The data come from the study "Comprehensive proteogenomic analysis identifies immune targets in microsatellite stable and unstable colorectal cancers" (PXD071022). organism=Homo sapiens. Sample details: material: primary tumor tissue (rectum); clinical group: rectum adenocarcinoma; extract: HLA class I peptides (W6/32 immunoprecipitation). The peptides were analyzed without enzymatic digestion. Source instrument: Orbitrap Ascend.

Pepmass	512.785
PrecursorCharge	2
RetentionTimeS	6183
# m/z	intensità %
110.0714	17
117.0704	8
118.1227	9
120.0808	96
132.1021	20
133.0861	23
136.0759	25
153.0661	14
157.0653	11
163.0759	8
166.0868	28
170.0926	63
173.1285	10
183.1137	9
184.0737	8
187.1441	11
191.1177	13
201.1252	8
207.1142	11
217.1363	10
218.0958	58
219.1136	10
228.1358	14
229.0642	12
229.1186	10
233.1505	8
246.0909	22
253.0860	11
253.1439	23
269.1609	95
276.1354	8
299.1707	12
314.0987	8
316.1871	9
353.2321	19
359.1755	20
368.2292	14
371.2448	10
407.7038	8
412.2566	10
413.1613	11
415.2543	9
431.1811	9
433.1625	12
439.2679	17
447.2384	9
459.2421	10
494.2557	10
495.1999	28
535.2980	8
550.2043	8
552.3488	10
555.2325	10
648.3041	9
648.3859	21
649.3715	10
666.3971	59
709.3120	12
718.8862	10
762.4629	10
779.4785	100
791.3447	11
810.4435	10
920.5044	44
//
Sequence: NMLNLAVHL
Posterior probability: 99%
PTMs: none
Intensity explained: 40%
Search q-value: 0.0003
Organism: Homo sapiens
Peak labels:
* 110.0714 = imm. H
* 132.1021 = y(1)
* 218.0958 = a(2)
* 229.0642 = b(2)-NH3
* 246.0909 = b(2)
* 269.1609 = y(2)
* 299.1707 = internal-NLA
* 359.1755 = b(3)
* 368.2292 = y(3)
* 412.2566 = internal-LNLA
* 439.2679 = y(4)
* 447.2384 = b(8)²⁺
* 552.3488 = y(5)
* 649.3715 = y(6)-NH3
* 666.3971 = y(6)
* 779.4785 = y(7)